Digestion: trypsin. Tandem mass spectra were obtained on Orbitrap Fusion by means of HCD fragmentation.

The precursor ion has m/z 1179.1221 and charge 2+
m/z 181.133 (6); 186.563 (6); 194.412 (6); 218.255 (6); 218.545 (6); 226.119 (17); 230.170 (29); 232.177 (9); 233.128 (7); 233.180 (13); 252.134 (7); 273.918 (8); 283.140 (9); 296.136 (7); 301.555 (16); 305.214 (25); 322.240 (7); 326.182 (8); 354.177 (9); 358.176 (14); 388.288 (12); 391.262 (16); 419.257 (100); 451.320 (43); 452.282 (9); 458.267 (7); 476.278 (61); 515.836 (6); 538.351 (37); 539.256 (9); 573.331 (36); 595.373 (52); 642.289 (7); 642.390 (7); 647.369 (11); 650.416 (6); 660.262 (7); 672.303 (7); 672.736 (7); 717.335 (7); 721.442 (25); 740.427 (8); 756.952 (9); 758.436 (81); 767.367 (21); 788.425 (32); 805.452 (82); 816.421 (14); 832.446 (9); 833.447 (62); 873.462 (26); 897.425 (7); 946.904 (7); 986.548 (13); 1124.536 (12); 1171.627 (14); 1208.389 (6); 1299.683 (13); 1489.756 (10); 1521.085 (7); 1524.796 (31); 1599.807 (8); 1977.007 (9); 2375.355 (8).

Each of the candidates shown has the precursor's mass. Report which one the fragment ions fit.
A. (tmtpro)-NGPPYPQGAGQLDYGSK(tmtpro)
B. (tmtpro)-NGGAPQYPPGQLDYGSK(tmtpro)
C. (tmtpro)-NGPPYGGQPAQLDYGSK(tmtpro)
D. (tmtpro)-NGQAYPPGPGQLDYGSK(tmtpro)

Chosen: A ((tmtpro)-NGPPYPQGAGQLDYGSK(tmtpro)). Ion matches (b and y): 14 for A, 10 for B, 12 for C and 10 for D.

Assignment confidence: very strong
Annotation: 451.320 is y1 +K(tmtpro) | 538.351 is y2 +S | 595.373 is y3 +G | 758.436 is y4 +Y | 873.462 is y5 +D | 986.548 is y6 +L | 1171.627 is y8 +GQ | 1299.683 is y10 +GA | 1524.796 is y12 +PQ | 419.257 is b1 +(tmtpro)-N | 476.278 is b2 +G | 573.331 is b3 +P | 833.447 is b5 +PY | 1599.807 is b13 | 740.427 is y4-H2O | 458.267 is b2-H2O | 816.421 is b5-NH3 | 391.262 is a1 | 805.452 is a5 | 226.119 is internal PQ | 252.134 is internal GPP | 283.140 is internal PQG | 354.177 is internal PQGA | 358.176 is internal PPY | 539.256 is internal PQGAGQ | 305.214 is whole tag